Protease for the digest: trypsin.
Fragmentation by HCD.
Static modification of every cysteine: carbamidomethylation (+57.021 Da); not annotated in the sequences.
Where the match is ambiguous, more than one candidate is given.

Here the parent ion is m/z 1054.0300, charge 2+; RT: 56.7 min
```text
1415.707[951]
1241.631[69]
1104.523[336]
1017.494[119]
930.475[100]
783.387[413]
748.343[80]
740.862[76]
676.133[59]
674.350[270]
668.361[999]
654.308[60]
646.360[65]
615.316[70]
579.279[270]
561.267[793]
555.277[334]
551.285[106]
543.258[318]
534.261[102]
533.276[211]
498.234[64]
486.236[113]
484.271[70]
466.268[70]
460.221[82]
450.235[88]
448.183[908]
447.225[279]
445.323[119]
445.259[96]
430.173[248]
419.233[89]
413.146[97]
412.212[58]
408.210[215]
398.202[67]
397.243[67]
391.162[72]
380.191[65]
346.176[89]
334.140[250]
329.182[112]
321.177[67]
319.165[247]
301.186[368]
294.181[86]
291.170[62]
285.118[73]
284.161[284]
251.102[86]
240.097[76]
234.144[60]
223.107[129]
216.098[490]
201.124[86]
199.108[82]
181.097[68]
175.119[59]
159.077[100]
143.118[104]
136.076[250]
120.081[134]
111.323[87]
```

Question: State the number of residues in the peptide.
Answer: Peptide length = 20 residues.

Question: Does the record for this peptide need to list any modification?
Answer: Affirmative: deamidation on N14.

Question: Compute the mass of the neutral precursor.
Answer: From (m/z − 1.00728) × 2 we get 2106.045 Da.

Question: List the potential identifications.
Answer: TGGISYIPTLSSFN(+0.98)LFSSSK - 0.99

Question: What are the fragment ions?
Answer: 120.08 -> immonium F, 136.08 -> immonium Y, 159.08 -> b2, 181.10 -> internal PT-18, 199.11 -> internal PT, 201.12 -> internal IS, 216.10 -> b3, 223.11 -> internal SY-28, 234.14 -> y2, 251.10 -> internal SY, 301.19 -> a4, 321.18 -> y3, 329.18 -> b4, 398.20 -> b5-18, 408.21 -> y4, 551.29 -> a6, 555.28 -> y5, 561.27 -> b6-18, 579.28 -> b6, 668.36 -> y6, 674.35 -> b7-18, 783.39 -> y7, 1017.49 -> y9, 1104.52 -> y10, 1415.71 -> y13

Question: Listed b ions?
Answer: b2, b3, b4 and b6.

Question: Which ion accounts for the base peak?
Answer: m/z: 668.361 | Ion: y6 | Description: the last 6 residues (LFSSSK), charge 1+

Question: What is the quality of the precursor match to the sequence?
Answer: m/z (calc) = 1054.0333; error = -3.2 ppm.